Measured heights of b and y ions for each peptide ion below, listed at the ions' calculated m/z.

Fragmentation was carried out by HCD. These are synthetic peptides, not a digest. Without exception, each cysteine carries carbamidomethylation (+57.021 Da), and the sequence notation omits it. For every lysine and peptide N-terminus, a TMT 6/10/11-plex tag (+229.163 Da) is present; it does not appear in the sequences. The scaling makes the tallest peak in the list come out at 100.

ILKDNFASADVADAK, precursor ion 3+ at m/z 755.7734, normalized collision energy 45
343.2543   52 <b1>
376.2757   39 <y1>
407.3018   7 <b3^2+>
447.3128   100 <y2>
456.3383   24 <b2>
464.8152   64 <b4^2+>
521.8367   39 <b5^2+>
562.3398   25 <y3>
595.3709   20 <b6^2+>
630.8895   14 <b7^2+>
633.3769   27 <y4>
674.4055   8 <b8^2+>
709.9240   3 <b9^2+>
732.4453   16 <y5>
767.4375   22 <b10^2+>
813.5963   3 <b3>
847.4723   12 <y6>
852.4902   1 <b12^2+>
918.5094   8 <y7>
928.6232   9 <b4>
1042.6661   8 <b5>
1076.5785   6 <y9>
1189.7345   4 <b6>
1223.6470   1 <y10>
1260.7716   2 <b7>
1337.6898   1 <y11>
1347.8037   1 <b8>
1533.8677   3 <b10>

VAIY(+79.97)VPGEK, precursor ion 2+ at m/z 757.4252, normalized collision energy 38
329.2386   53 <b1>
330.1999   1 <y4^2+>
376.2757   29 <y1>
400.2757   48 <b2>
505.3183   7 <y2>
513.3598   27 <b3>
562.3398   6 <y3>
659.3926   100 <y4>
756.3895   33 <b4>
758.4610   16 <y5>
855.4579   24 <b5>
1001.4906   8 <y6>
1009.5321   1 <b7>
1114.5747   7 <y7>
1138.5747   3 <b8>
1185.6118   11 <y8>

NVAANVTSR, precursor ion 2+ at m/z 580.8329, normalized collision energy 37
175.1190   43 <y1>
262.1510   8 <y2>
344.2131   45 <b1>
363.1987   4 <y3>
443.2816   33 <b2>
462.2671   6 <y4>
514.3187   39 <b3>
576.3100   8 <y5>
585.3558   43 <b4>
647.3471   18 <y6>
699.3987   100 <b5>
718.3842   47 <y7>
798.4671   39 <b6>
817.4526   35 <y8>
899.5148   16 <b7>

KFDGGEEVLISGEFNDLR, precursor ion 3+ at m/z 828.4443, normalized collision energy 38
175.1190   15 <y1>
288.2030   65 <y2>
294.2177   3 <b1^2+>
367.7519   1 <b2^2+>
403.2299   2 <y3>
425.2654   41 <b3^2+>
453.7761   3 <b4^2+>
482.2868   5 <b5^2+>
517.2729   2 <y4>
546.8081   26 <b6^2+>
587.4281   3 <b1>
611.3294   100 <b7^2+>
660.8636   47 <b8^2+>
664.3413   7 <y5>
717.4056   20 <b9^2+>
773.9477   2 <b10^2+>
793.3839   2 <y6>
849.5234   4 <b3>
850.4053   8 <y7>
937.4374   23 <y8>
1050.5215   12 <y9>
1092.6090   3 <b6>
1163.6055   11 <y10>
1221.6516   6 <b7>
1262.6740   2 <y11>
1320.7200   3 <b8>
1391.7166   1 <y12>
1433.8041   2 <b9>
1634.8020   1 <y15>

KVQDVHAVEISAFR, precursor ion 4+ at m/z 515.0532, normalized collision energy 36
175.1190   9 <y1>
294.2177   1 <b1^2+>
322.1874   2 <y2>
343.7519   2 <b2^2+>
389.2413   28 <b6^3+>
393.2245   3 <y3>
407.7812   3 <b3^2+>
412.9203   13 <b7^3+>
445.9431   3 <b8^3+>
465.2946   100 <b4^2+>
480.2565   18 <y4>
488.9573   7 <b9^3+>
514.8289   80 <b5^2+>
564.8116   2 <y10^2+>
583.3583   18 <b6^2+>
593.3406   17 <y5>
618.8769   8 <b7^2+>
668.4111   2 <b8^2+>
722.3832   29 <y6>
732.9324   3 <b9^2+>
821.4516   21 <y7>
892.4887   19 <y8>
929.5820   4 <b4>
1028.6505   3 <b5>